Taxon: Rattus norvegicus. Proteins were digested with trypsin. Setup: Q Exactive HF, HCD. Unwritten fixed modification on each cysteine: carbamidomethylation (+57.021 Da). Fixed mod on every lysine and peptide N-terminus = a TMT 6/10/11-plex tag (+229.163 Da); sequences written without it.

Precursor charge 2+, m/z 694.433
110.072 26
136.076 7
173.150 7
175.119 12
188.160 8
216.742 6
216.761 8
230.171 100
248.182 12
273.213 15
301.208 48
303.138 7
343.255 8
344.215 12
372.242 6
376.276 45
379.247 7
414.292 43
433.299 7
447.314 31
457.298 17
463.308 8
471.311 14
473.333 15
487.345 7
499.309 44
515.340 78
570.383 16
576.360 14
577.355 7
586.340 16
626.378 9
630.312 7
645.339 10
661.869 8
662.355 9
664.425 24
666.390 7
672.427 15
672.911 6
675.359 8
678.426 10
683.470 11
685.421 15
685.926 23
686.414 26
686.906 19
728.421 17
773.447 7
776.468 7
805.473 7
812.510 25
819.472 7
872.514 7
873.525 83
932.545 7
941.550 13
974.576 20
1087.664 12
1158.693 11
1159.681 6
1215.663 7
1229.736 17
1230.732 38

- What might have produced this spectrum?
  ALTPSIEAK (prob. 0.99)

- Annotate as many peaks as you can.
  cleaved tag at 230.171, a1 at 273.213, b1 at 301.208, y1 at 376.276, b2 at 414.292, y2 at 447.314, a3 at 487.345, b3 at 515.340, y3 at 576.360, precursor-H2O^2 at 685.421, precursor-NH3^2 at 685.926, y5 at 776.468, b6 at 812.510, y6 at 873.525, b7 at 941.550, y7 at 974.576, y8 at 1087.664

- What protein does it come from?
  Ataxin 2 (Atxn2, A0A8I5ZRB2), residues 840 to 848 (not unique: other genes encoding it, 1).

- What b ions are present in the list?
  b1, b2, b3, b6 and b7.